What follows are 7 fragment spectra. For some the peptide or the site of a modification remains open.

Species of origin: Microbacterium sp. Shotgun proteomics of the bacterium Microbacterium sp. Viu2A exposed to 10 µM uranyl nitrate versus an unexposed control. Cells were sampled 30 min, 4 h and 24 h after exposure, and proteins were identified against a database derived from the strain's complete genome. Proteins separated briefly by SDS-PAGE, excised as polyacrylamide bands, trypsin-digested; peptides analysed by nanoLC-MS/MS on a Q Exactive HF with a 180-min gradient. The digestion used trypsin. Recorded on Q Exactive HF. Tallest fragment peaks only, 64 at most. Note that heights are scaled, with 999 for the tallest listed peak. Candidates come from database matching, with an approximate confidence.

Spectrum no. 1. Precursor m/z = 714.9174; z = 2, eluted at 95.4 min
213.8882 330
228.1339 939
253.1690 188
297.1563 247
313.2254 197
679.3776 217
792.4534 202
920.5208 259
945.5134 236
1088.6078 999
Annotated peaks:
| m/z | ion |
|---|---|
| 228.1339 | b3 |
| 297.1563 | internal PAGA |
| 679.3776 | y7 |
| 792.4534 | y8 |
| 920.5208 | y10 |
| 1088.6078 | y12 |
Interpretation: GGLLPAGAIAYGLGAK
Conf.: 0.90
Other contenders: none
Molecular formula: C66H109N17O18
Explained intensity: 75%
Bond coverage: 5 of 15
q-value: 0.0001
Observed mass: 1427.820 Da
Order taken from the database: G1-L3, P5-A6, G7-A8, A10-K16

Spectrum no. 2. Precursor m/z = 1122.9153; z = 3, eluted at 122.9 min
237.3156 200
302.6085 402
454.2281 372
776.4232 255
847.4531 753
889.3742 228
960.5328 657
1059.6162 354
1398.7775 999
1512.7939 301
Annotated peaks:
| m/z | ion |
|---|---|
| 454.2281 | internal NPEL |
| 776.4232 | y7 |
| 847.4531 | y8 |
| 889.3742 | b10 |
| 960.5328 | y9 |
| 1059.6162 | y10 |
| 1398.7775 | y13 |
Interpretation: TGSGEVTAADISAPAGVEIQNPELVIATLNETAK
Conf.: 0.60
Other contenders: another sequence or form 0.40
Observed mass: 3365.724 Da

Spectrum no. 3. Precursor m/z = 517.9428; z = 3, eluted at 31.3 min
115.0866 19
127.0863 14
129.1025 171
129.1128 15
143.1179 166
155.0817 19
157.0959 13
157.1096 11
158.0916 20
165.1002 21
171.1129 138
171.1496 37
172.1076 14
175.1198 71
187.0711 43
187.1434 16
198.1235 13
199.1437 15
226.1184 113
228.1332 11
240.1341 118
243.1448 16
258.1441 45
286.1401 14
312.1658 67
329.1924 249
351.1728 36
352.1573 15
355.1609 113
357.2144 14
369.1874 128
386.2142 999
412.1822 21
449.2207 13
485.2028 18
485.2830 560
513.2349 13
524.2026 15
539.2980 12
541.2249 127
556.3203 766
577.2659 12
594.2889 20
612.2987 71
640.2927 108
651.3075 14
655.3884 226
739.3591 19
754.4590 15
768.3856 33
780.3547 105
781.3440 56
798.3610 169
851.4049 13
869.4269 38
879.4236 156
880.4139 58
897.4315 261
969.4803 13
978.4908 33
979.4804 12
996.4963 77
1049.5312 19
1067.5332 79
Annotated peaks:
| m/z | ion |
|---|---|
| 127.0863 | internal GP-CO |
| 129.1025 | internal VG-CO |
| 129.1128 | R immonium |
| 143.1179 | internal VA-CO |
| 155.0817 | internal GP |
| 157.0959 | internal VG |
| 157.1096 | y1-H2O |
| 158.0916 | y1-NH3 |
| 165.1002 | y3++ |
| 171.1129 | internal VA |
| 171.1496 | internal VV-CO |
| 175.1198 | y1 |
| 187.0711 | internal EG |
| 198.1235 | internal PQ-CO |
| 199.1437 | internal VV |
| 226.1184 | internal PQ |
| 228.1332 | internal AVG |
| 240.1341 | b2-H2O |
| 243.1448 | y5++ |
| 258.1441 | b2 |
| 286.1401 | internal GEV |
| 312.1658 | y3-NH3 |
| 329.1924 | y3 |
| 355.1609 | internal PQE |
| 369.1874 | y4-NH3 |
| 386.2142 | y4 |
| 412.1822 | internal PQEG |
| 449.2207 | b8++ |
| 485.2830 | y5 |
| 539.2980 | y6-NH3 |
| 541.2249 | internal PQEGE |
| 556.3203 | y6 |
| 594.2889 | b5-H2O |
| 612.2987 | b5 |
| 640.2927 | internal PQEGEV |
| 651.3075 | b6-H2O |
| 655.3884 | y7 |
| 754.4590 | y8 |
| 780.3547 | b7-H2O |
| 781.3440 | b7-NH3 |
| 798.3610 | b7 |
| 879.4236 | b8-H2O |
| 880.4139 | b8-NH3 |
| 897.4315 | b8 |
| 978.4908 | b9-H2O |
| 979.4804 | b9-NH3 |
| 996.4963 | b9 |
| 1049.5312 | b10-H2O |
| 1067.5332 | b10 |
Interpretation: EKPQEGEVVAVGPGR
Conf.: 0.99
Other contenders: none
Molecular formula: C66H110N20O23
Explained intensity: 95%
Bond coverage: 9 of 14
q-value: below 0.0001
Observed mass: 1550.807 Da
Order taken from the database: E1-K2, P3-E5, G6-E7, P13-G14

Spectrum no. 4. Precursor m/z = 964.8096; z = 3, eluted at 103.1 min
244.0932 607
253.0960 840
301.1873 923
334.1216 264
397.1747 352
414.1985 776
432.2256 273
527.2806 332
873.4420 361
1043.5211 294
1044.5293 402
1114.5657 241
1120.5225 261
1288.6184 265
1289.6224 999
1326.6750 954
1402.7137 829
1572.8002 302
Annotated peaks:
| m/z | ion |
|---|---|
| 301.1873 | y3 |
| 334.1216 | b2 |
| 432.2256 | y4 |
| 873.4420 | y9 |
| 1326.6750 | y13 |
Interpretation: WM[+15.9949]GSGPNTGLGELHIPDLQPGSSIMPGK
Conf.: 0.60
Other contenders: another sequence or form 0.40
Observed mass: 2891.407 Da
Probable co-eluting peptide: DQLGIISSAPEVEELAEK [z=2] - b2 244.0932, b4 414.1985, b5 527.2806, y9 1043.5211, y10 1114.5657, y12 1288.6184

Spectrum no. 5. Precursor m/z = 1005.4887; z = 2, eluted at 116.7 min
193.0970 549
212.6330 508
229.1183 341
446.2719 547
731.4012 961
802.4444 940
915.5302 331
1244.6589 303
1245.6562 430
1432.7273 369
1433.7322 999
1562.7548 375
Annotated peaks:
| m/z | ion |
|---|---|
| 229.1183 | b2 |
| 446.2719 | y4 |
| 731.4012 | y7 |
| 802.4444 | y8 |
| 915.5302 | y9 |
| 1244.6589 | y12 |
| 1245.6562 | y12 isotope |
| 1432.7273 | y14 |
Interpretation: DLGYESTEEALAAVDATVR
Conf.: 0.90
Other contenders: none
Molecular formula: C85H136N22O34
Explained intensity: 63%
Bond coverage: 7 of 18
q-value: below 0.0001
Observed mass: 2008.963 Da
Order taken from the database: D1-L2, G3-E5, S6-T7, E8-A10, A13-D15, A16-R19

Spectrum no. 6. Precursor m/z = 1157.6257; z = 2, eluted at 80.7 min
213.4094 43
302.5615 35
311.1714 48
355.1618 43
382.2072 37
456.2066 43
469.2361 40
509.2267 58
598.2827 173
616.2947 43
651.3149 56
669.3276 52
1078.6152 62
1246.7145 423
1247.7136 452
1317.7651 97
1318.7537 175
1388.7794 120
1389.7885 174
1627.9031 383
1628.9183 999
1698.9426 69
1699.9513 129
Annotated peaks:
| m/z | ion |
|---|---|
| 311.1714 | internal AAPA |
| 355.1618 | b4-H2O |
| 382.2072 | internal PAAAA |
| 598.2827 | b7-H2O |
| 616.2947 | b7 |
| 669.3276 | b8-H2O |
| 1078.6152 | y10 |
| 1246.7145 | y12 |
| 1247.7136 | y12 isotope |
| 1317.7651 | y13 |
| 1388.7794 | y14 |
| 1389.7885 | y14 isotope |
| 1627.9031 | y17 |
| 1698.9426 | y18 |
| 1699.9513 | y18 isotope |
Interpretation: AAETATAAPAAAAPAPAPLEVSPLR
Conf.: 0.90
Other contenders: none
Molecular formula: C102H168N28O33
Explained intensity: 61%
Bond coverage: 6 of 24
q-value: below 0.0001
Observed mass: 2313.237 Da
Order taken from the database: A1-A7, P9-A11, P14-A15, P16-R25

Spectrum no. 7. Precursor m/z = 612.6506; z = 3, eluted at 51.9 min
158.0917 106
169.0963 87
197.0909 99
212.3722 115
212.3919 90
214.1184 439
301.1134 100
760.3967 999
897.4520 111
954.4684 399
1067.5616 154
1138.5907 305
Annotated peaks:
| m/z | ion |
|---|---|
| 158.0917 | y1-NH3 |
| 197.0909 | b2-NH3 |
| 214.1184 | b2 |
| 301.1134 | internal NAD |
| 760.3967 | y8 |
| 897.4520 | y9 |
| 954.4684 | y10 |
| 1067.5616 | y11 |
| 1138.5907 | y12 |
Interpretation: VNADGGAIALGHPLGSSGSR
Conf.: 0.90
Other contenders: none
Molecular formula: C76H126N26O27
Explained intensity: 90%
Bond coverage: 6 of 19
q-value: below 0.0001
Observed mass: 1834.930 Da
Order taken from the database: V1-N2, A3-I8, P13-R20